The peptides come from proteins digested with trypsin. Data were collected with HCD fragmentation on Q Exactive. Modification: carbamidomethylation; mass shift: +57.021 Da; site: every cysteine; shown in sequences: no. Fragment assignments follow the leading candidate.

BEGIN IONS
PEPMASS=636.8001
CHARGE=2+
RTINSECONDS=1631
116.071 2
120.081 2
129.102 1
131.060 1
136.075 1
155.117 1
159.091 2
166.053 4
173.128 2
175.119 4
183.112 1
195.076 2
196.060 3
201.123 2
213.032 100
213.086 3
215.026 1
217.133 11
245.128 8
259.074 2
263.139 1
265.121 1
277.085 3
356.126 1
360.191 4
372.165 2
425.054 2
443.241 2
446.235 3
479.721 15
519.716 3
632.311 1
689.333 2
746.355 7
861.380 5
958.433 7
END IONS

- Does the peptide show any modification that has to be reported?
  Yes - deamidation on N5.

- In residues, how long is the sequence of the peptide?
  It contains 12 residues.

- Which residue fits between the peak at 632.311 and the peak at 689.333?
  Subtraction gives 57.022, which matches the residue mass of glycine (G) (57.021).

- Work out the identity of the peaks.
  159.091	immonium W
173.128	a2
175.119	y1
183.112	b2-H2O
201.123	b2
446.235	y4
479.721	y9++
632.311	y5
689.333	y6
746.355	y7
861.380	y8
958.433	y9

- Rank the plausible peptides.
  LSNPN(+0.98)GGWGVDR
Confidence in the match: very strong

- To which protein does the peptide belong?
  Ribosomal 60S subunit protein L7A (DASC09_000330, A0AAV5QD89, Saccharomycopsis crataegensis), residues 217 to 228.

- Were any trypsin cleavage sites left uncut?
  None present.

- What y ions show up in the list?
  y1, y4, y5, y6, y7, y8 and y9.